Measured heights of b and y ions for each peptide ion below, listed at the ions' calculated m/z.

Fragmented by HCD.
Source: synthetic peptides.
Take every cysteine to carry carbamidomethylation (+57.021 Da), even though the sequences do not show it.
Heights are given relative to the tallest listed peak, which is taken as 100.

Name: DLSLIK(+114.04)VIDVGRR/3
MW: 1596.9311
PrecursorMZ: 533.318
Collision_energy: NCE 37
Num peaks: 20
175.119 16 y1
229.118 17 b2
244.159 13 y4++
301.672 1 y5++
316.150 8 b3
358.214 3 y6++
388.242 2 y3
407.748 7 y7++
487.310 35 y4
528.817 30 y8++
542.318 2 b5
585.359 43 y9++
602.337 4 y5
641.901 30 y10++
685.417 100 y11++
715.421 5 y6
814.489 4 y7
883.525 5 b7
996.609 1 b8
1056.627 2 y8

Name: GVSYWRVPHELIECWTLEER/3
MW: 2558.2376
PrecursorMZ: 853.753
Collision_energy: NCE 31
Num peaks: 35
157.097 10 b2
175.119 15 y1
244.129 7 b3
304.162 22 y2
375.190 1 b6++
433.204 7 y3
473.251 7 b8++
541.780 41 b9++
546.288 15 y4
606.301 100 b10++
647.336 25 y5
662.844 77 b11++
719.385 22 b12++
749.373 14 b6
783.907 20 b13++
807.883 1 y12++
833.415 26 y6
848.441 37 b7
856.409 8 y13++
863.922 8 b14++
945.494 2 b8
983.994 4 y15++
993.446 43 y7
1007.486 2 b16++
1077.033 11 y16++
1082.553 12 b9
1122.488 62 y8
1158.565 8 y17++
1193.070 4 b19++
1202.081 24 y18++
1211.596 4 b10
1235.573 32 y9
1324.680 2 b11
1348.657 19 y10
1477.699 7 y11

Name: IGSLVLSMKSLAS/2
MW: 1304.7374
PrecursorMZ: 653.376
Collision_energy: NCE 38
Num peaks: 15
106.050 12 y1
171.113 53 b2
177.087 19 y2
258.145 100 b3
371.229 22 b4
377.203 2 y4
470.297 13 b5
505.298 24 y5
636.339 13 y6
723.371 21 y7
801.454 1 b8
836.455 18 y8
935.523 6 y9
1016.581 6 b10
1192.661 1 y12